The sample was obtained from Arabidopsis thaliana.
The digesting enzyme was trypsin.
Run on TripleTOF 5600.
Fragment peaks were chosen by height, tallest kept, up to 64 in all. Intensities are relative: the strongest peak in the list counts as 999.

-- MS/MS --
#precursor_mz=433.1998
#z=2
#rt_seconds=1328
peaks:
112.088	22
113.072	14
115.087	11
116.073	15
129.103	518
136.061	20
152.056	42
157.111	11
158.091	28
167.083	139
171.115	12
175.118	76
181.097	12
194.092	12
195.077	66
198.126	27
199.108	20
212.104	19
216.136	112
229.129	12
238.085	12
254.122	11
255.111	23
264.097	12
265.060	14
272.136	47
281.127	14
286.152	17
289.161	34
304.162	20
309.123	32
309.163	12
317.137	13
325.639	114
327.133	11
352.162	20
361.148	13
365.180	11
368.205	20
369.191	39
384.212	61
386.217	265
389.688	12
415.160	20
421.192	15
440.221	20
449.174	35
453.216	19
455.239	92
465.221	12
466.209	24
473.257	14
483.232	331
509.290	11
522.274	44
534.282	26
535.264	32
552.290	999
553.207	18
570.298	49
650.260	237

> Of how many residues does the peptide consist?
7 residues long.

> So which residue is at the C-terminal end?
It is arginine (R).

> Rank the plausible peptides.
SKPS[+79.9663]PNR
Certainty: 0.99

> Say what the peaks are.
112.088 -> imm(R-NH3) | 157.111 -> y1-H2O | 158.091 -> y1-NH3 | 175.118 -> y1 | 198.126 -> b2-H2O | 199.108 -> b2-NH3 | 212.104 -> internal PN | 216.136 -> b2 | 265.060 -> internal PS[+79.9663] | 272.136 -> y2-NH3 | 289.161 -> y2 | 325.639 -> y5++ | 368.205 -> y3-H2O | 369.191 -> y3-NH3 | 384.212 -> parent-H3PO4++ | 386.217 -> y3 | 389.688 -> y6++ | 455.239 -> y4-H3PO4 | 552.290 -> y5-H3PO4 | 553.207 -> y4 | 650.260 -> y5